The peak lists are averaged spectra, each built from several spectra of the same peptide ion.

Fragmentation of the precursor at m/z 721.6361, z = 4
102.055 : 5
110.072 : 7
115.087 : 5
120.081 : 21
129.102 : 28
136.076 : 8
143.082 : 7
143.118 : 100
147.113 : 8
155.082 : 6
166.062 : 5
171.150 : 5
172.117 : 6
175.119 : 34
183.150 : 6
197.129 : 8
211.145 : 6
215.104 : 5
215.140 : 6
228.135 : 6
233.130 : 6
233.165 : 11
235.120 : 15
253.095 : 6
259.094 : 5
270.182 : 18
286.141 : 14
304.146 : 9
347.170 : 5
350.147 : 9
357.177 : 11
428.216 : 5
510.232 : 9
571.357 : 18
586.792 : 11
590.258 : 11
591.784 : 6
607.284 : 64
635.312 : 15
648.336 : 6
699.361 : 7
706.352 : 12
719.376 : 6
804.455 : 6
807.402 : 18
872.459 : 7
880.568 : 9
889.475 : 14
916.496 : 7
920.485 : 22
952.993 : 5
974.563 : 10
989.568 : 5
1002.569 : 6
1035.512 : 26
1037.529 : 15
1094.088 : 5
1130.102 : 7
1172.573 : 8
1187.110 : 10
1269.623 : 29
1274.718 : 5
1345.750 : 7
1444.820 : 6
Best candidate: AVVAAVDALGLLEEIKPHDLTVPYGDR, carrying a sodium ion in place of a proton (+21.982 Da) at an undetermined site [0.99]
Protein match: Valine--tRNA ligase (valS, P07118); Taxon: Escherichia coli
Assignments:
ion	m/z
imm E	102.055
imm H	110.072
AA-CO internal	115.087
imm Y	136.076
AA internal	143.082
a2	143.118
y1	175.119
VP internal	197.129
LT internal	215.140
PH internal	235.120
HD internal	253.095
EE internal	259.094
b3	270.182
y5++	304.146
y3	347.170
PHD internal	350.147
y4	510.232
y10++	586.792
y5-NH3	590.258
y5	607.284
y11++	635.312
b7	648.336
y12++	699.361
y6	706.352
b8	719.376
y7	807.402
b10	889.475
b18-NH3++	916.496
y8	920.485
a11	974.563
b11	1002.569
y9	1035.512
y10	1172.573
y21++	1187.110
y11	1269.623

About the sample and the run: The sample analysed here came from Escherichia coli. Ions fragmented via HCD.